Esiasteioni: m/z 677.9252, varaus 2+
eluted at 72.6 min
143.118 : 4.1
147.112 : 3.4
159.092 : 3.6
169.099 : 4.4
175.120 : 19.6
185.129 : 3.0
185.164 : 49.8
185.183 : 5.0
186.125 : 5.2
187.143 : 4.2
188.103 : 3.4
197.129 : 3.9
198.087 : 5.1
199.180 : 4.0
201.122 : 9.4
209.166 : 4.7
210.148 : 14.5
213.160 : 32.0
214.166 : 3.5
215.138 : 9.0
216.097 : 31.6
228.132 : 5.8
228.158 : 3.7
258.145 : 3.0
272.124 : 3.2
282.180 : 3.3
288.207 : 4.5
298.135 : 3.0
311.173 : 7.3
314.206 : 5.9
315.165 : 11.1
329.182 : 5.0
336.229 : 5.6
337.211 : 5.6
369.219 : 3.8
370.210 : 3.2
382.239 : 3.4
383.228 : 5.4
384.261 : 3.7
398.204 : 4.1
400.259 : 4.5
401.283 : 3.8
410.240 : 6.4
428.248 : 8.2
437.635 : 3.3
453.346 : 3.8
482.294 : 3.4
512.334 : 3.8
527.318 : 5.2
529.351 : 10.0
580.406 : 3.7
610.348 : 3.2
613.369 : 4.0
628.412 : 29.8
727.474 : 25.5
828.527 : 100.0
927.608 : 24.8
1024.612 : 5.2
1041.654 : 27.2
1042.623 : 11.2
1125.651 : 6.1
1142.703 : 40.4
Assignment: VLTNVTVVQLLR
Probability: 0.99
Backbone bonds with an ion: 10 of 11
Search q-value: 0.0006
Protein match: Glyceraldehyde-3-phosphate dehydrogenase, testis-specific (GAPDHS, O14556)
Protein positions: 7-18
Species: Homo sapiens
Annotated peaks: 175.12 (y(1)), 288.21 (y(2)), 401.28 (y(3)), 529.35 (y(4)), 628.41 (y(5)), 727.47 (y(6)), 828.53 (y(7)), 927.61 (y(8)), 1041.65 (y(9)), 1142.70 (y(10)), 213.16 (b(2)), 314.21 (b(3)), 428.25 (b(4)), 527.32 (b(5)), 384.26 (y(3)-NH3), 1024.61 (y(9)-NH3), 1125.65 (y(10)-NH3), 410.24 (b(4)-H2O), 610.35 (b(6)-H2O), 185.16 (a(2)), 400.26 (a(4)), 187.14 (internal LT-CO), 188.10 (internal TN-CO), 197.13 (internal LT-H2O), 198.09 (internal TN-H2O), 201.12 (internal VT), 215.14 (internal LT), 216.10 (internal TN), 228.13 (internal VQ), 311.17 (internal LTN-H2O), 315.17 (internal TNV), 329.18 (internal LTN), 214.17 (b(2) isotope)

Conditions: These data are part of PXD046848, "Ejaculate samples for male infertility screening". Organism: Homo sapiens. Sample details: material: spermatozoa; clinical group: healthy normozoospermic fertile. Digested with trypsin. The instrument was Q Exactive HF.